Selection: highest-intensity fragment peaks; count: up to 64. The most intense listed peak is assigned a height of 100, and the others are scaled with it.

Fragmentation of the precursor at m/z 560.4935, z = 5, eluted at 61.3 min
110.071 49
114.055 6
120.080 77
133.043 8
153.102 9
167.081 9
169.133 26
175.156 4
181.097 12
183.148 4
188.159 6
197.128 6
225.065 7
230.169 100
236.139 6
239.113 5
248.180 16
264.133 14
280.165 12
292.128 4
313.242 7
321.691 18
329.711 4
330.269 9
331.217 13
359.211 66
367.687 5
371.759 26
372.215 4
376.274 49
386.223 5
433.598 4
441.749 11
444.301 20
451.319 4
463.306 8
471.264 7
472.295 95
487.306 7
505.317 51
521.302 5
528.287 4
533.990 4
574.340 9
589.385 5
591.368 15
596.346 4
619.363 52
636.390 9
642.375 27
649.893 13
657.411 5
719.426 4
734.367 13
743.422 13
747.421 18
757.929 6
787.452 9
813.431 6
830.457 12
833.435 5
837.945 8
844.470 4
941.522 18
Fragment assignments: y1 at 376.274; y2 at 505.317; y3 at 642.375; y3 2+ at 321.691; y4 at 743.422; y4 2+ at 372.215; y5 at 844.470; y6 at 941.522; y6 2+ at 471.264; y7 2+ at 649.893; y7 3+ at 433.598; y9 2+ at 757.929; y10 2+ at 837.945; b1 at 359.211; b2 at 472.295; b3 at 619.363; b4 at 747.421; y2-H2O at 487.306; b5-H3PO4 at 830.457; a1 at 331.217; a2 at 444.301; a3 at 591.368; a4 at 719.426; internal PV-CO at 169.133; internal PV at 197.128; internal TH at 239.113; internal TDK[TMT6plex] at 574.340; internal K[TMT6plex]PTT at 657.411; internal C[Carbamidomethyl]TDK[TMT6plex] at 734.367; imm. H at 110.071; imm. F at 120.080; imm. C(cam) at 133.043; whole tag at 230.169
Candidate: [TMT6plex]-ELFQT[Phospho]PVC[Carbamidomethyl]TDK[TMT6plex]PTTHEK[TMT6plex] - 0.99
Formula: C112[13C]12H200N26[15N]3O39PS
Explained intensity: 78%
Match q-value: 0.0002
Source protein: Proliferation marker protein Ki-67 (MKI67, P46013)
Residues: 1472-1488
Measured neutral mass: 2797.431 Da
Residues whose order the peaks leave open: T5-V7, T9-D10

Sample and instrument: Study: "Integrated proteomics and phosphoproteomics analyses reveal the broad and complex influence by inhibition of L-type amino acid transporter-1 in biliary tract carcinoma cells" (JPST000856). Sample from Homo sapiens. Sample details: strain: KKU-213; material: biliary tract cancer cells; extract: IMAC phosphopeptide enrichment. Protein digestion was performed with trypsin. The instrument in this experiment was Q Exactive.